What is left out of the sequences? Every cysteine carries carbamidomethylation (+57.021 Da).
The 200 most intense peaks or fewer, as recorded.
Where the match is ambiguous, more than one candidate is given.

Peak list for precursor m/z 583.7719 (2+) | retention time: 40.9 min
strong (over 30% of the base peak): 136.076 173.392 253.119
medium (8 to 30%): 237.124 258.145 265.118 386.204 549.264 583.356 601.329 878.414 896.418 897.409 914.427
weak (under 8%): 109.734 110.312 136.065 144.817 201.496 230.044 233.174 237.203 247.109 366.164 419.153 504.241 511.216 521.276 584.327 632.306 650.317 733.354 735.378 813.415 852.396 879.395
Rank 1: SGLQYTYTYA
Posterior probability: 99%
Modifications: none | Mass error: +0.1 ppm | Bond coverage: 5 of 9 | Measured neutral mass: 1165.529 Da | Cleavage: one end was not made by the enzyme
Fragment matches: imm(Y) 136.076, YT-CO internal 237.124, YT-H2O internal 247.109, y2 253.119, b3 258.145, YT internal 265.118, TYT internal 366.164, b4 386.204, a5 521.276, b5 549.264, b6-H2O 632.306, b6 650.317, b8-H2O 896.418, b8-NH3 897.409, b8 914.427

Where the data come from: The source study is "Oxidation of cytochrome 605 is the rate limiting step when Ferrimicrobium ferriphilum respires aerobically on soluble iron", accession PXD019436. Taxon: Ferrimicrobium acidiphilum DSM 19497. Experimental condition: run type: fraction series; strain: DSM 19497; material: cells; fraction: basic reverse phase fraction 01. The peptides result from digestion with trypsin. These are HCD spectra acquired on Orbitrap Fusion.